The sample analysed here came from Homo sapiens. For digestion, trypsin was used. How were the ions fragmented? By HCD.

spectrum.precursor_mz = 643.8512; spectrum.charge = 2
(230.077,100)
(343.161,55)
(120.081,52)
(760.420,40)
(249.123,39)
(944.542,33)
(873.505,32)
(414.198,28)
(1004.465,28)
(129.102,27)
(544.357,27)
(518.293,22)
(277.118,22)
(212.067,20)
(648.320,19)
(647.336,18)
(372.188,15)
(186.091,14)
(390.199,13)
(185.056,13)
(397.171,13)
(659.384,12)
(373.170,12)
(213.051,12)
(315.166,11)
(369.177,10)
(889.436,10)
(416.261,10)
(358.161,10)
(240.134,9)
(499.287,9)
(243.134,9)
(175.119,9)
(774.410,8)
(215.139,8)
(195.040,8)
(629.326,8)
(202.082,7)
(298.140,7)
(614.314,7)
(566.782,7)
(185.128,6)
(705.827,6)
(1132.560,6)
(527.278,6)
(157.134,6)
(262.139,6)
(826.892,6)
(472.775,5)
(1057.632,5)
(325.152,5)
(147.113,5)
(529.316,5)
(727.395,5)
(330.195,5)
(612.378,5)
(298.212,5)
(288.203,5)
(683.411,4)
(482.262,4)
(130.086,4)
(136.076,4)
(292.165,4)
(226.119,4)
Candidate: DNLAILEKQDK (confident, 99%)
Modifications: none
Calculated mass: 1285.6878 Da
Matched intensity: 59%
From protein: Calcium-binding protein 39-like (CAB39L, Q9H9S4)
Protein positions: 23-33
Species: Homo sapiens
Measured neutral mass: 1285.688 Da
Order not shown by the fragments: D1-N2
Peak annotations: 129.102: y1-H2O | 130.086: y1-NH3 | 147.113: y1 | 157.134: internal-LA-CO | 185.128: internal-LA | 202.082: a2 | 212.067: b2-H2O | 213.051: b2-NH3 | 215.139: internal-LE-CO | 230.077: b2 | 243.134: internal-LE | 262.139: y2 | 298.212: internal-LAI | 315.166: a3 | 325.152: b3-H2O | 343.161: b3 | 372.188: y3-H2O | 373.170: y3-NH3 | 390.199: y3 | 397.171: b4-NH3 | 414.198: b4 | 472.775: y8++ | 499.287: a5 | 518.293: y4 | 527.278: b5 | 529.316: y9++ | 629.326: y5-H2O | 647.336: y5 | 760.420: y6 | 873.505: y7 | 944.542: y8 | 1057.632: y9